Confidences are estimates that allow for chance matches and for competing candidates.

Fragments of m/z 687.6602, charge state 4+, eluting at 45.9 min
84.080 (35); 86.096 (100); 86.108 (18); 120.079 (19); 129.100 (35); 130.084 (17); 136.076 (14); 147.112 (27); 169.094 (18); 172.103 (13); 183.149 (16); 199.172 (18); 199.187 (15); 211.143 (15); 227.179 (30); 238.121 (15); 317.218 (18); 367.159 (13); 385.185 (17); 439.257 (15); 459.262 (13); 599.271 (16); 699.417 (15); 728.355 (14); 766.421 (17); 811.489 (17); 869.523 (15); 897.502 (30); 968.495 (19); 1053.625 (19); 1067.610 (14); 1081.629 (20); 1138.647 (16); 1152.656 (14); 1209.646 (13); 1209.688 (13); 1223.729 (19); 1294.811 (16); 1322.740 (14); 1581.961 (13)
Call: ILLKPASEGTGVIAGGSTRPIVELAGIK
Match probability: 0.90
Other possibilities: none found
PTMs: none | Chemical formula: C123H215N33O37 | Monoisotopic mass: 2746.5957 Da | Precursor error: +5.8 ppm | Protein: Small ribosomal subunit protein uS5 (rpsE, P66572) | Species: Helicobacter pylori | Precursor neutral mass: 2746.612 Da | Order taken from the database: L3-T10, I13-A14, G15-A25, G26-I27
Annotated peaks: 84.08 is imm K-17, 86.10 is imm L/I, 129.10 is y1-18, 130.08 is y1-17, 147.11 is y1, 199.19 is a2, 227.18 is b2, 317.22 is y3, 439.26 is PIVE internal, 699.42 is y14(2+), 869.52 is y18(2+), 1067.61 is b11, 1322.74 is y13-18, 1581.96 is y16

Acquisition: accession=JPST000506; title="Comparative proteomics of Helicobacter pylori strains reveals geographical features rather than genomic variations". Experimental condition: organism: Helicobacter pylori. Digestion was done with trypsin.